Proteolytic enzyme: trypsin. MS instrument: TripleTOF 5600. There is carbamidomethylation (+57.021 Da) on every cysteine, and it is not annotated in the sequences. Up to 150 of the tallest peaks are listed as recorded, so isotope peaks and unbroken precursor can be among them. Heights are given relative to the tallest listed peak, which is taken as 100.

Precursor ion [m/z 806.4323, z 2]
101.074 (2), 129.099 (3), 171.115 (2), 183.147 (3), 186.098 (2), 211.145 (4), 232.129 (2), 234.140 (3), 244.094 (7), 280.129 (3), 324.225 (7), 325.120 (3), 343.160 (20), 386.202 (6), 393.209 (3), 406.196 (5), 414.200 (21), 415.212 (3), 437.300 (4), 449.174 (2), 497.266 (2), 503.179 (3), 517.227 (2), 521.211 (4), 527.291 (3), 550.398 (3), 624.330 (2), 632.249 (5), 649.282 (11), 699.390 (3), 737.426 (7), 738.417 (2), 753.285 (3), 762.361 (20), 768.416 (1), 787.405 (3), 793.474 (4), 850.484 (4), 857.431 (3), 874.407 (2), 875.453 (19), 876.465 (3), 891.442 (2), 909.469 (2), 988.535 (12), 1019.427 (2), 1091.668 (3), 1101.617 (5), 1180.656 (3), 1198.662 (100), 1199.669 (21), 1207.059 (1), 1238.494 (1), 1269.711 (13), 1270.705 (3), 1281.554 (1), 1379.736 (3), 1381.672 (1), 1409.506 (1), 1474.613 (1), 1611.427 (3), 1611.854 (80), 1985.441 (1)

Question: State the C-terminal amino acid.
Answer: Residue: lysine (K).

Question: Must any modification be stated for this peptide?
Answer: The answer is no.

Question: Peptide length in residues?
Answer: 15 amino acid residues.

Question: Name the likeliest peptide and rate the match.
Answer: VDQAPLILIQDGDSK
Probability correct: 99%

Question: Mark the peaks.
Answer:
| m/z | ion |
|---|---|
| 1198.662 | y11 |
| 1611.854 | p |
| 414.200 | b4 |
| 1199.669 | y11 13C |
| 762.361 | y7 |
| 343.160 | b3 |
| 875.453 | y8 |
| 1269.711 | y12 |
| 988.535 | y9 |
| 649.282 | y6 |
| 244.094 | int(DQ) |
| 737.426 | b7 |
| 386.202 | a4 |
| 1101.617 | y10 |
| 406.196 | y4 |
| 632.249 | y6-17 |
| 211.145 | int(PL) |
| 1270.705 | y12 13C |
| 550.398 | int(PLILI) |
| 857.431 | y8-18 |
| 1180.656 | y11-18 |
| 699.390 | y13^2 |
| 1091.668 | b10 |
| 1379.736 | y13-18 |
| 624.330 | b6 |